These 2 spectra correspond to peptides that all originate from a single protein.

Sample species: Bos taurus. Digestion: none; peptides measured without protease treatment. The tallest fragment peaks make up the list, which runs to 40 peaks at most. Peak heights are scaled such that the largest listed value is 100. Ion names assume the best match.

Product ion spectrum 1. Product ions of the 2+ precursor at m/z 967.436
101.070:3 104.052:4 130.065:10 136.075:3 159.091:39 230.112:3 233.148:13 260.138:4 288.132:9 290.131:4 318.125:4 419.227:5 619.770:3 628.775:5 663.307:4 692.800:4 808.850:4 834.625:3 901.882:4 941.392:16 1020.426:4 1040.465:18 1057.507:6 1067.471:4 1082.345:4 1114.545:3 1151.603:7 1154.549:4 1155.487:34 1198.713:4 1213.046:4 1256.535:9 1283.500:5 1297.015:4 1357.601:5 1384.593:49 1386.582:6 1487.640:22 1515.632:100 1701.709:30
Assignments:
ion	m/z
y2 +TI	233.15
y3 +W	419.23
b5	663.31
b7 +YD	941.39
b8 +V	1040.47
b9 +D	1155.49
b10 +T	1256.54
b10²⁺	628.78
b11 +Q	1384.59
b11²⁺	692.80
b12 +M	1515.63
b13 +W	1701.71
b14²⁺ +T	901.88
b10-H2O²⁺	619.77
a12	1487.64
TQ internal	230.11
WT-CO internal	260.14
WT internal	288.13
MW-CO internal	290.13
MW internal	318.13
imm Q	101.07
imm M	104.05
imm Y	136.08
imm W	159.09
What it could be: {"DDLYRYDVDTQMWTI": "almost certain, 99%"}

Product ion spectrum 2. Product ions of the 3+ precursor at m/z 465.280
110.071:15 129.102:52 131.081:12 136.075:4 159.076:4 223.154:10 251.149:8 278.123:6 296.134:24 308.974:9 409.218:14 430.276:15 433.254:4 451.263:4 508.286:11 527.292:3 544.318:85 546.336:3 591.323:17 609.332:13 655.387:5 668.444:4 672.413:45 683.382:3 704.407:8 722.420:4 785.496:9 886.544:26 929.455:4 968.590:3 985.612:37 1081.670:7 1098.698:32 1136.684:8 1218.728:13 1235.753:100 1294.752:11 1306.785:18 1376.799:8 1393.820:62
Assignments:
ion	m/z
y4	430.28
y5 +N	544.32
y6 +K	672.41
y7 +L	785.50
y8 +T	886.54
y9 +V	985.61
y10 +I	1098.70
y11 +H	1235.75
y12 +A	1306.79
b2 +SA	159.08
b3 +H	296.13
b4 +I	409.22
b5 +V	508.29
b6 +T	609.33
b7 +L	722.42
y5-NH3	527.29
y6-NH3	655.39
y9-NH3	968.59
y10-NH3	1081.67
y11-NH3	1218.73
b3-H2O	278.12
b6-H2O	591.32
b7-H2O	704.41
a2	131.08
precursor	1393.82
HI-CO internal	223.15
HI internal	251.15
HIVT internal	451.26
imm H	110.07
What it could be: {"SAHIVTLKNGRVV": "almost certain, 99%"}

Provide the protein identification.
Attractin (ATRN, A0AAA9TUV1).